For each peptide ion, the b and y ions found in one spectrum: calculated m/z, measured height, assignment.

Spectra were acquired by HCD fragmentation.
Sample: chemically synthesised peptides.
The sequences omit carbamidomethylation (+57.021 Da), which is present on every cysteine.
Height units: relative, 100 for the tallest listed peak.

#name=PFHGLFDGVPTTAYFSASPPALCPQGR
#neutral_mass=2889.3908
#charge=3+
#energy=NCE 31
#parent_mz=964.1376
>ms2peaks
- 175.1190:6 (y1)
- 232.1404:3 (y2)
- 245.1284:2 (b2)
- 382.1874:3 (b3)
- 449.7318:17 (y8 2+)
- 457.2518:19 (y4)
- 498.2582:100 (y9 2+)
- 541.7742:2 (y10 2+)
- 552.2929:5 (b5)
- 617.2824:16 (y5)
- 635.3168:4 (b12 2+)
- 670.8353:10 (b13 2+)
- 699.3613:5 (b6)
- 730.3665:8 (y6)
- 752.3670:10 (b14 2+)
- 801.4036:6 (y7)
- 814.3882:8 (b7)
- 869.4172:2 (b16 2+)
- 871.4097:9 (b8)
- 898.4564:34 (y8)
- 970.4781:53 (b9)
- 995.5091:98 (y9)
- 1082.5411:36 (y10)
- 1153.5782:13 (y11)
- 1168.5786:5 (b11)
- 1240.6102:16 (y12)
- 1269.6262:2 (b12)
- 1323.6421:2 (y25 2+)
- 1340.6633:10 (b13)
- 1387.6787:7 (y13)
- 1503.7267:6 (b14)
- 1550.7421:2 (y14)
- 1808.8643:2 (b17)
- 1895.8962:3 (b18)

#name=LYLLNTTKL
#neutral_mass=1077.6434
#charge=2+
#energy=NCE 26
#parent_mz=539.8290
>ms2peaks
- 132.1019:3 (y1)
- 260.1969:7 (y2)
- 277.1547:64 (b2)
- 345.2133:1 (y6 2+)
- 361.2445:4 (y3)
- 390.2387:20 (b3)
- 401.7553:4 (y7 2+)
- 462.2922:5 (y4)
- 474.2816:2 (b8 2+)
- 483.2870:4 (y8 2+)
- 503.3228:2 (b4)
- 576.3351:24 (y5)
- 617.3657:1 (b5)
- 689.4192:41 (y6)
- 718.4134:1 (b6)
- 802.5033:100 (y7)
- 819.4611:1 (b7)
- 947.5560:2 (b8)
- 965.5666:20 (y8)

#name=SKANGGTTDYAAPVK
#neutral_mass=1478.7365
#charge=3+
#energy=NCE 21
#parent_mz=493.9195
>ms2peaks
- 147.1128:11 (y1)
- 207.6392:1 (y4 2+)
- 216.1343:12 (b2)
- 243.1577:3 (y5 2+)
- 246.1812:3 (y2)
- 258.1323:1 (b6 2+)
- 287.1714:2 (b3)
- 308.6561:5 (b7 2+)
- 324.6894:27 (y6 2+)
- 343.2340:35 (y3)
- 359.1799:2 (b8 2+)
- 382.2029:9 (y7 2+)
- 401.2143:5 (b4)
- 414.2711:55 (y4)
- 416.6934:22 (b9 2+)
- 432.7267:21 (y8 2+)
- 458.2358:4 (b5)
- 483.2505:2 (y9 2+)
- 485.3082:100 (y5)
- 498.2251:11 (b10 2+)
- 515.2573:9 (b6)
- 533.7437:6 (b11 2+)
- 569.2622:3 (b12 2+)
- 616.3049:23 (b7)
- 648.3715:72 (y6)
- 717.3526:11 (b8)
- 763.3985:57 (y7)
- 832.3795:40 (b9)
- 864.4462:17 (y8)
- 995.4429:5 (b10)
- 1066.4800:1 (b11)
- 1137.5171:2 (b12)

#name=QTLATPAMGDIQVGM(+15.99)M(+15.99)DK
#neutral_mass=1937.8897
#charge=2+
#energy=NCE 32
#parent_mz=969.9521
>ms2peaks
- 147.1128:15 (y1)
- 230.1135:90 (b2)
- 343.1976:51 (b3)
- 409.1751:14 (y3)
- 414.2347:35 (b4)
- 515.2824:22 (b5)
- 613.2320:57 (y5)
- 712.3004:32 (y6)
- 712.8146:35 (y13 2+)
- 840.3590:28 (y7)
- 953.4431:41 (y8)
- 1125.4915:26 (y10)
- 1256.5320:26 (y11)
- 1327.5691:17 (y12)
- 1424.6218:100 (y13)

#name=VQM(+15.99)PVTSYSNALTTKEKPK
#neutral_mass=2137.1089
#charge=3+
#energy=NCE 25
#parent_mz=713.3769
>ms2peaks
- 147.1128:2 (y1)
- 228.1343:30 (b2)
- 244.1656:8 (y2)
- 375.1697:20 (b3)
- 501.3031:3 (y4)
- 733.8961:3 (y13 2+)
- 784.4199:10 (y14 2+)
- 833.9542:4 (y15 2+)
- 882.4805:100 (y16 2+)
- 947.9826:3 (b17 2+)
- 955.9982:46 (y17 2+)
- 1216.6896:3 (y11)

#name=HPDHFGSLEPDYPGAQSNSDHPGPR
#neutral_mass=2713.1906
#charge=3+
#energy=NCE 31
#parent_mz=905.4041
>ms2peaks
- 175.1190:4 (y1)
- 235.1190:23 (b2)
- 272.1717:3 (y2)
- 329.1932:11 (y3)
- 350.1459:8 (b3)
- 389.6670:6 (b7 2+)
- 426.2459:51 (y4)
- 446.2090:8 (b8 2+)
- 483.7230:6 (y9 2+)
- 487.2048:6 (b4)
- 510.7303:24 (b9 2+)
- 547.7523:4 (y10 2+)
- 559.2567:3 (b10 2+)
- 563.3049:53 (y5)
- 583.2709:7 (y11 2+)
- 611.7816:4 (y12 2+)
- 616.7702:30 (b11 2+)
- 634.2732:5 (b5)
- 660.3080:100 (y13 2+)
- 678.3318:6 (y6)
- 698.3018:10 (b12 2+)
- 741.8397:24 (y14 2+)
- 765.3638:7 (y7)
- 775.3389:5 (b14 2+)
- 847.8795:23 (y16 2+)
- 879.4067:12 (y8)
- 891.4108:9 (b8)
- 966.4388:31 (y9)
- 1020.4534:39 (b9)
- 1094.4973:22 (y10)
- 1165.5344:8 (y11)
- 1183.0332:6 (y22 2+)
- 1222.5559:23 (y12)
- 1232.5331:17 (b11)
- 1240.5468:5 (y23 2+)
- 1319.6086:52 (y13)
- 1395.5964:23 (b12)
- 1482.6720:6 (y14)

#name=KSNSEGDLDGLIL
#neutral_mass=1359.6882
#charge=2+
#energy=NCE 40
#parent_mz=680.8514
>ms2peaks
- 132.1019:25 (y1)
- 216.1343:5 (b2)
- 245.1860:85 (y2)
- 330.1772:10 (b3)
- 359.6537:4 (b7 2+)
- 417.2092:8 (b4)
- 473.7093:5 (b9 2+)
- 502.2200:4 (b10 2+)
- 546.2518:21 (b5)
- 603.2733:12 (b6)
- 718.3002:88 (b7)
- 758.4294:3 (y7)
- 831.3843:41 (b8)
- 946.4113:21 (b9)
- 1003.4327:100 (b10)
- 1116.5167:49 (b11)

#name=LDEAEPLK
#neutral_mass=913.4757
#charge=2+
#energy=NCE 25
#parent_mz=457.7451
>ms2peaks
- 147.1128:7 (y1)
- 229.1183:45 (b2)
- 260.1969:2 (y2)
- 357.2496:30 (y3)
- 358.1609:6 (b3)
- 401.2031:1 (y7 2+)
- 429.1980:2 (b4)
- 486.2922:8 (y4)
- 557.3293:26 (y5)
- 558.2406:2 (b5)
- 655.2933:1 (b6)
- 686.3719:86 (y6)
- 768.3774:1 (b7)
- 801.3989:100 (y7)

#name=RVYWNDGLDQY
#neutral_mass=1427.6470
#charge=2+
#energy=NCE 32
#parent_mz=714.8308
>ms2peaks
- 182.0812:27 (y1)
- 256.1768:16 (b2)
- 310.1397:9 (y2)
- 360.1848:4 (b5 2+)
- 417.6983:4 (b6 2+)
- 419.2401:43 (b3)
- 425.1667:4 (y3)
- 446.2090:5 (b7 2+)
- 502.7511:1 (b8 2+)
- 605.3195:27 (b4)
- 719.3624:34 (b5)
- 834.3893:67 (b6)
- 891.4108:100 (b7)
- 1004.4948:61 (b8)
- 1119.5217:94 (b9)
- 1247.5803:13 (b10)

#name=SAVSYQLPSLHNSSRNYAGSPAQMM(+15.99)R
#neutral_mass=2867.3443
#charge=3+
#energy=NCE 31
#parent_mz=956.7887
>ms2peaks
- 159.0764:31 (b2)
- 175.1190:33 (y1)
- 227.1011:9 (y3 2+)
- 258.1448:36 (b3)
- 345.1768:30 (b4)
- 508.2402:15 (b5)
- 636.2988:17 (b6)
- 749.3828:20 (b7)
- 843.3777:8 (y15 2+)
- 893.3968:14 (y8)
- 911.9072:19 (y16 2+)
- 1011.9653:9 (y18 2+)
- 1060.4917:100 (y19 2+)
- 1060.5115:100 (b20 2+)
- 1117.0337:29 (y20 2+)
- 1127.4972:12 (y10)
- 1181.0630:13 (y21 2+)
- 1262.5946:10 (y22 2+)
- 1274.1058:18 (b24 2+)
- 1306.1106:11 (y23 2+)

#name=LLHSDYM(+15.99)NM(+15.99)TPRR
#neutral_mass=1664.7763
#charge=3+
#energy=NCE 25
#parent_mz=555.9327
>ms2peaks
- 175.1190:5 (y1)
- 227.1754:13 (b2)
- 364.2343:33 (b3)
- 451.2664:2 (b4)
- 550.7524:20 (y8 2+)
- 566.2933:5 (b5)
- 608.2659:17 (y9 2+)
- 651.7819:100 (y10 2+)
- 720.3113:86 (y11 2+)
- 746.3396:2 (b12 2+)
- 776.8534:6 (y12 2+)